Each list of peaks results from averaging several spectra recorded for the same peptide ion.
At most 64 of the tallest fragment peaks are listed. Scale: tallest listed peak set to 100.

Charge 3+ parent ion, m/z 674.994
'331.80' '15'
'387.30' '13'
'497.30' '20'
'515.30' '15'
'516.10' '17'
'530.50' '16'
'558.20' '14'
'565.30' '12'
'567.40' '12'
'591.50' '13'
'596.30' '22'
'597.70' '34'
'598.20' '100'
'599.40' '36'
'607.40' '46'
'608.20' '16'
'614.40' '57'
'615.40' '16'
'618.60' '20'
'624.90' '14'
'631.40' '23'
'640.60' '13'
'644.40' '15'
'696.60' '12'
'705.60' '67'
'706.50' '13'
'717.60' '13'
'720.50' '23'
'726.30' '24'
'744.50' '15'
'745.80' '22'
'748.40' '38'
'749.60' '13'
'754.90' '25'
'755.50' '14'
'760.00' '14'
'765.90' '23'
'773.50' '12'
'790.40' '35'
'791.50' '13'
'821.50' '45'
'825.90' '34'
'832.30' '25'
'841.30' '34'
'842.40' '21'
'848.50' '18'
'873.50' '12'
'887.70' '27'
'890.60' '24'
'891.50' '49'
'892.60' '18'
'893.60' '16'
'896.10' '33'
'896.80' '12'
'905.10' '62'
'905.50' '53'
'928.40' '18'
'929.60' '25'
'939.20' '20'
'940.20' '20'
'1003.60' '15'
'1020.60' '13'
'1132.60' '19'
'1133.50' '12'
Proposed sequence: DVQTAVFEIETQPAM[+15.9949]AEK
Assignment confidence: almost certain
Modified residues: oxidation on M15
Formula: C87H139N21O32S
Intensity explained: 38%
Bonds covered: 11 of 17
Taxon: Escherichia coli
Identified fragments:
565.30,y5
331.80,y6(2+) +P
790.40,y7 +Q
891.50,y8 +T
1020.60,y9 +E
705.60,y12(2+) +FEI
754.90,y13(2+) +V
841.30,y15(2+) +TA
905.10,y16(2+) +Q
515.30,b5
614.40,b6 +V
890.60,b8 +FE
1003.60,b9 +I
1132.60,b10 +E
939.20,b17(2+)
644.40,y6-18
497.30,b5-18
596.30,b6-18
744.50,b7-17
873.50,b8-17 or y8-18
615.40,b6 iso1
791.50,y7 iso1
892.60,y8 iso1

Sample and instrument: Sample from Escherichia coli. Peptide fragmentation: CID. Fragments were measured at unit resolution, so match them within 0.5 m/z.